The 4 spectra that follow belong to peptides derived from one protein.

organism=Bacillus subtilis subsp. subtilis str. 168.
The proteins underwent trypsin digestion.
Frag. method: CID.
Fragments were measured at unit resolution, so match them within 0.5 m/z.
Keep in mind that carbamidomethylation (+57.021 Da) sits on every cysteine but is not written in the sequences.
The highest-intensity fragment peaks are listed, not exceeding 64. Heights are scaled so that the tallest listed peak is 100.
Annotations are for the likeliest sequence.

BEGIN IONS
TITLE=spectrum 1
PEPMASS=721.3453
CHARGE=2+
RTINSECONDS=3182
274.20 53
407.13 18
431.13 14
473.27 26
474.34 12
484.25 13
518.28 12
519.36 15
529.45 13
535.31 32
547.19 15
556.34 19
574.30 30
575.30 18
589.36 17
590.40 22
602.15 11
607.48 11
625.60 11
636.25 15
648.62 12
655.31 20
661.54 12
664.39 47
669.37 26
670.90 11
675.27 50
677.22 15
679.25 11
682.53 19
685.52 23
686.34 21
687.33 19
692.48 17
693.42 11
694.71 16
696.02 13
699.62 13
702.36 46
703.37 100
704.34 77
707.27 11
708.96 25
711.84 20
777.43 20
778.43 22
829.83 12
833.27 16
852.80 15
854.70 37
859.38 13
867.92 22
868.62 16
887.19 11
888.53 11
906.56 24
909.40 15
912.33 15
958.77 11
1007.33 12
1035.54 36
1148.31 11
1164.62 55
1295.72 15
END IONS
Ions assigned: y4 at 535.31, y5 at 664.39, y6 at 777.43, y7 at 906.56, y8 at 1035.54, y9 at 1164.62, b3 at 407.13, b6 at 778.43, b10 at 1295.72, y7-H2O at 888.53
ID: NYEEEIEQLFK
Confidence in the match: almost certain

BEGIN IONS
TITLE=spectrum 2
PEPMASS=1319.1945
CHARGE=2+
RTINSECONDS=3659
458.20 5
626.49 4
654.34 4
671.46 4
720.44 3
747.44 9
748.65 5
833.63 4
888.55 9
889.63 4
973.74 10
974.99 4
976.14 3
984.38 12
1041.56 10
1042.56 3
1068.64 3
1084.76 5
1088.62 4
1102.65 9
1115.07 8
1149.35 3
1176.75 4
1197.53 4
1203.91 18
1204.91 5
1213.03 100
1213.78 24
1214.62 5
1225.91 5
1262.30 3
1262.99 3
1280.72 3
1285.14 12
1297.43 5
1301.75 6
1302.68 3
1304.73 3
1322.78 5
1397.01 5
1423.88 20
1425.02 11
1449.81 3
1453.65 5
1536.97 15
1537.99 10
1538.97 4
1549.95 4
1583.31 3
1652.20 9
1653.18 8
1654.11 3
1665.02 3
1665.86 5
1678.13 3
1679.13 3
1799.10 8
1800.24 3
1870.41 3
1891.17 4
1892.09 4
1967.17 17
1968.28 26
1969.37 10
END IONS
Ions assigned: y7 at 747.44, y9 at 973.74, y10 at 1088.62, y11 at 1225.91, y12 at 1322.78, y13 at 1423.88, y14 at 1536.97, y16 at 1799.10, y18 at 1967.17, y18++ at 984.38, y22++ at 1213.03, y23++ at 1262.30, b6 at 671.46, b14 at 1549.95, b15 at 1665.02, b17 at 1891.17, y12-H2O at 1304.73, y22-H2O++ at 1203.91, b6-NH3 at 654.34, y13 M+1 at 1425.02, y14 M+1 at 1537.99, y16 M+1 at 1800.24, b17 M+1 at 1892.09
ID: NVPVFNPAFDITPHDLISGIITEK
Confidence in the match: almost certain

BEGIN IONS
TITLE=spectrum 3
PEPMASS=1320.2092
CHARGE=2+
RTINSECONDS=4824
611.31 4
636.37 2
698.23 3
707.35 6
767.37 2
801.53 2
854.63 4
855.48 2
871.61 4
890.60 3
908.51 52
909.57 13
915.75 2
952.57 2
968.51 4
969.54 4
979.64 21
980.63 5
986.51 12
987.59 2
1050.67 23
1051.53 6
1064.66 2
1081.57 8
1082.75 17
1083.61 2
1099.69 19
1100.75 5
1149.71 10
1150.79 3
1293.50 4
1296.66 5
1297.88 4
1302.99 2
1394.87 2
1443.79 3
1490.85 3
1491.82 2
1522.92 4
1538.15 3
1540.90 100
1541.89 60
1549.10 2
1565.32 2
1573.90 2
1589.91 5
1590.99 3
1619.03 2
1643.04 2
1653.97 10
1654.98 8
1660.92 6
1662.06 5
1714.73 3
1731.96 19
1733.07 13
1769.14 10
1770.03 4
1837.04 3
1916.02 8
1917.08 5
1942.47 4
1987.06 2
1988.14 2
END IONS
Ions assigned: y5 at 611.31, y6 at 698.23, y8 at 908.51, y9 at 979.64, y10 at 1050.67, y11 at 1149.71, y12 at 1296.66, y13 at 1443.79, y14 at 1540.90, y15 at 1653.97, y16 at 1769.14, y17 at 1916.02, y18 at 1987.06, b9 at 871.61, b10 at 986.51, b11 at 1099.69, b14 at 1490.85, b15 at 1589.91, b16 at 1660.92, b17 at 1731.96, y8-H2O at 890.60, y14-H2O at 1522.92, b7-NH3 at 636.37, b8-NH3 at 707.35, b9-NH3 at 854.63, b10-H2O at 968.51, b11-H2O at 1081.57, b11-NH3 at 1082.75, b16-H2O at 1643.04, b9-NH3 M+1 at 855.48, y8 M+1 at 909.57, y9 M+1 at 980.63, b10 M+1 at 987.59, y10 M+1 at 1051.53, b11-NH3 M+1 at 1083.61, b11 M+1 at 1100.75, y11 M+1 at 1150.79, b14 M+1 at 1491.82, y14 M+1 at 1541.89, b15 M+1 at 1590.99, y15 M+1 at 1654.98, b16 M+1 at 1662.06, b17 M+1 at 1733.07, y16 M+1 at 1770.03, y17 M+1 at 1917.08, y18 M+1 at 1988.14
ID: GLAILANAFDIPFFVAAPLSTFDTK
Confidence in the match: almost certain

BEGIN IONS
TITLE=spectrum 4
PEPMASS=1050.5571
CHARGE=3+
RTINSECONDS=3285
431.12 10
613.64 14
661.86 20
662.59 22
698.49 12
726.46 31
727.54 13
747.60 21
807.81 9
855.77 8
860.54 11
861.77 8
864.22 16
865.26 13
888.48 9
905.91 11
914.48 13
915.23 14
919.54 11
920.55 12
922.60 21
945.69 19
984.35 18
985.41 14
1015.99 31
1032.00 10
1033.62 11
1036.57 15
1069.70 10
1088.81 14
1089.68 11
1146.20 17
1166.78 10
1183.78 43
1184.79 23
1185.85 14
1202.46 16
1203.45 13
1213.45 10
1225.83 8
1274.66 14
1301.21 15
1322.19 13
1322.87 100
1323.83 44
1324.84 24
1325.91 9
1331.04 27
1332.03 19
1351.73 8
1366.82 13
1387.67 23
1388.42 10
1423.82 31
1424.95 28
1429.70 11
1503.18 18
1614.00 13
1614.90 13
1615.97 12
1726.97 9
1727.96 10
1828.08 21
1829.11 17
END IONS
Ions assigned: y7 at 747.60, y8 at 860.54, y8++ at 431.12, y10 at 1088.81, y11 at 1225.83, y11++ at 613.64, y12 at 1322.87, y13 at 1423.82, y18++ at 984.35, b7 at 726.46, b9 at 922.60, b10 at 1069.70, b11 at 1183.78, b13 at 1351.73, b15 at 1614.00, b15++ at 807.81, b16 at 1726.97, b16++ at 864.22, b17 at 1828.08, b17++ at 914.48, b22++ at 1202.46, b25++ at 1331.04, b26++ at 1387.67, b11-NH3 at 1166.78, a7 at 698.49, b7 M+1 at 727.54, y10 M+1 at 1089.68, b11 M+1 at 1184.79, y12 M+1 at 1323.83, y13 M+1 at 1424.95, b15 M+1 at 1614.90, b16 M+1 at 1727.96, b17 M+1 at 1829.11
ID: RTAPSNVPVFNPAFDITPHDLISGIITEK
Confidence in the match: almost certain

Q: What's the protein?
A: Methylthioribose-1-phosphate isomerase (mtnA, O31662).

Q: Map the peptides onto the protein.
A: GLAILANAFDIPFFVAAPLSTFDTK (256-280), RTAPSNVPVFNPAFDITPHDLISGIITEK (304-332), NVPVFNPAFDITPHDLISGIITEK (309-332), NYEEEIEQLFK (338-348).

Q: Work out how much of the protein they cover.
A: Out of 353 residues, 65; that is 18%.